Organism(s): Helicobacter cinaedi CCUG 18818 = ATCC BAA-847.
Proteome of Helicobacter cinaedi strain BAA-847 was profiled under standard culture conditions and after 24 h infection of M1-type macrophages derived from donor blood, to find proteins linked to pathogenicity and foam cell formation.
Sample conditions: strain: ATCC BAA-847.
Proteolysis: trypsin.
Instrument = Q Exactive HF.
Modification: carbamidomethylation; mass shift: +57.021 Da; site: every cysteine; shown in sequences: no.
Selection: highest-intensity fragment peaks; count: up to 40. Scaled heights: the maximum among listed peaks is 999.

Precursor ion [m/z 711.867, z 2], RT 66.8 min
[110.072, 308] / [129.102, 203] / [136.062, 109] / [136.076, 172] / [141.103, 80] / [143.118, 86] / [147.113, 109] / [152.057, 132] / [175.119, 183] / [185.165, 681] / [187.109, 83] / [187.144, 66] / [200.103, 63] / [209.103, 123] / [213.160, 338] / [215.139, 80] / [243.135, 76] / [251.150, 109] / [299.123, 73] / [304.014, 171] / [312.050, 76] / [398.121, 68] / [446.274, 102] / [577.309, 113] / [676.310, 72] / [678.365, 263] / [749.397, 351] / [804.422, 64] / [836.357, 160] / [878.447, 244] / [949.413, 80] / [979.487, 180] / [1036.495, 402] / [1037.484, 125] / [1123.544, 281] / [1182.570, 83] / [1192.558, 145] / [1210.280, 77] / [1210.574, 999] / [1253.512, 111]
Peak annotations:
175.119 y1
185.165 a2
187.109 int VS
213.160 b2
446.274 y4
577.309 y5
678.365 y6
749.397 y7
878.447 y8
979.487 y9
1123.544 y11
1192.558 y12-H2O
1210.574 y12
Peptide: LVSSGTEATMSALR
Estimated confidence: secure
Elemental formula: C58H103N17O22S; Calculated monoisotopic mass: 1421.7184 Da; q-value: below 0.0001; Protein match: Glutamate-1-semialdehyde 2,1-aminomutase (hemL, A0AAI8MPN9); Position in protein: 113-126; Organism: Helicobacter cinaedi; Measured neutral mass: 1421.719 Da; Stretches of unproven order: L1-V2, S4-G5, S11-L13